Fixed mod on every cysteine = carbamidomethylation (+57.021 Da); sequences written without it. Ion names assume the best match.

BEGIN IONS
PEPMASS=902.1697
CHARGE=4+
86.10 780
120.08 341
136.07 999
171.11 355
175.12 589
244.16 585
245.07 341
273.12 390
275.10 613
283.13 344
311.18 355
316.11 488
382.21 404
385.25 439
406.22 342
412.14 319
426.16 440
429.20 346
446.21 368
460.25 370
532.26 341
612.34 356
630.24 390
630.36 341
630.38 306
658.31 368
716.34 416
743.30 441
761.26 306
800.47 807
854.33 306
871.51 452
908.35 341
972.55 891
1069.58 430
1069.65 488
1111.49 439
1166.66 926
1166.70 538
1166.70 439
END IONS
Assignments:
ion	m/z
y1	175.12
y4	460.25
y6	630.36
y8	800.47
y9	871.51
y10	972.55
y12	1166.66
b7	630.24
b9	908.35
y2-NH3	273.12
y6-H2O	612.34
b5-H2O	412.14
internal-GL	171.11
internal-DEA	316.11
imm(L/I)	86.10
imm(F)	120.08
Plausible peptides:
* AAGDDEAMFYDEDYVTALEYGLPPTAGLGIGIDR [very likely, 90%]
Modified residues: none
Molecular formula: C160H237N37O56S
Theoretical neutral mass: 3604.6556 Da
Share of listed intensity explained: 44%
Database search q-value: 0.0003
Protein's organism: Escherichia coli
Stretches of unproven order: A1-A7, M8-F9, Y10-L22, G27-L28, G29-I30, G31-D33

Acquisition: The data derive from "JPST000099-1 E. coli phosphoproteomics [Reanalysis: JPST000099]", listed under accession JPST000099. Origin (species): Escherichia coli. Sample details: extract: phosphopeptide enrichment. The peptides result from digestion with trypsin. These spectra were measured on TripleTOF 5600.